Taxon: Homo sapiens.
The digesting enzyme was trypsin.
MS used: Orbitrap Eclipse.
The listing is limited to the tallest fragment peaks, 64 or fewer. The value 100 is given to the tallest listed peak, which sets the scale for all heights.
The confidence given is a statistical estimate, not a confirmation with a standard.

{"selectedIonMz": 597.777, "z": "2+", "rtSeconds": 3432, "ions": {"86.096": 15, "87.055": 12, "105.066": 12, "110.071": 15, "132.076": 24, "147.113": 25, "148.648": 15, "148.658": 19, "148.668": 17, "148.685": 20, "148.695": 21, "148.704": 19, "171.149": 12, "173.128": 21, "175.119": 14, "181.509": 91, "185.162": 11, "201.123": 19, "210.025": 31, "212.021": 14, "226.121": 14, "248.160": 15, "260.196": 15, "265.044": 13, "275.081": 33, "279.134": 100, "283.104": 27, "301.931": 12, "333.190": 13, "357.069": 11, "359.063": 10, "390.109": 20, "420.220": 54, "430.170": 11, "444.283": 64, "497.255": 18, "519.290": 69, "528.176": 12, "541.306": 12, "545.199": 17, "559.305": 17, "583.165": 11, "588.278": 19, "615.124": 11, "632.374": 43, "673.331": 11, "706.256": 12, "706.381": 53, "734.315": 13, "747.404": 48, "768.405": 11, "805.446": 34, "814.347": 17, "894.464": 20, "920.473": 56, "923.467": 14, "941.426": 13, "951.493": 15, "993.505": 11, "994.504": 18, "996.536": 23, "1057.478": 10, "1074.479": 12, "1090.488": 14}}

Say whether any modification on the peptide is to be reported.
Yes (carbamidomethylation on C2).

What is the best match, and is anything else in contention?
1) NC[Carbamidomethyl]DVFDPVTK [very strong, 99%]

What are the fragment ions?
87.055 (a1); 147.113 (y1); 248.160 (y2); 275.081 (b2); 390.109 (b3); 444.283 (y4); 559.305 (y5); 706.381 (y6); 805.446 (y7); 920.473 (y8)
Likely co-fragmented peptide: EGNFDIVSGTR, charge 2, m/z 597.79; its peaks: 175.119 (y1); 333.190 (y3); 420.220 (y4); 519.290 (y5); 632.374 (y6); 747.404 (y7); 894.464 (y8)